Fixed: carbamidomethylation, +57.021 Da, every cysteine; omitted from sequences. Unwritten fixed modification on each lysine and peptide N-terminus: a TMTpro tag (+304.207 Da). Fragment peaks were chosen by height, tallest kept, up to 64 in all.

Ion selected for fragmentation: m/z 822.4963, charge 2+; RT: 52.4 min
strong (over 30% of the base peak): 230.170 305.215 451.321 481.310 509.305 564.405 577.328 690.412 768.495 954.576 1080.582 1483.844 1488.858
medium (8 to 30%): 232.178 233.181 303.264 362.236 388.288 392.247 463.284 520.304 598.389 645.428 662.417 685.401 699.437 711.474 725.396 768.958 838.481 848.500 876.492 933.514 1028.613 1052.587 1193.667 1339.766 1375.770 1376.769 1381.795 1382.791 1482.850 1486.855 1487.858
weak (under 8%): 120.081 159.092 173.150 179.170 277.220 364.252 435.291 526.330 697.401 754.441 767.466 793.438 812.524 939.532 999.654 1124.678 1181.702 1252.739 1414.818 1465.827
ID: SAGGIWGFIK [secure]
Theoretical neutral mass: 1642.9692 Da
Share of listed intensity explained: 50%
Backbone bonds with an ion: 9 of 9
Protein: Protein PRRC1 (PRRC1, Q96M27)
Residues: 209-218
Observed mass: 1642.978 Da
Order not shown by the fragments: none
Explained peaks: F immonium at 120.081; W immonium at 159.092; cleaved tag at 305.215; a1 at 364.252; b1 at 392.247; a2 at 435.291; y1 at 451.321; b2 at 463.284; b3 at 520.304; y2 at 564.405; b4 at 577.328; a5 at 662.417; b5 at 690.412; y3 at 711.474; y4 at 768.495; a6 at 848.500; b6 at 876.492; b7 at 933.514; y5 at 954.576; a8 at 1052.587; b8 at 1080.582; y7 at 1124.678; y8 at 1181.702; b9 at 1193.667; y9 at 1252.739

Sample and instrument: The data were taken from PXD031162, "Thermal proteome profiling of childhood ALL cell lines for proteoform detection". Sample source (organism): Homo sapiens. The sample: material: cells; health: childhood B cell precursor acute lymphoblastic leukemia; extract: soluble protein after heat treatment; fraction: 56. Proteolytic enzyme: trypsin. Note that the data were acquired on Q Exactive HF with HCD fragmentation.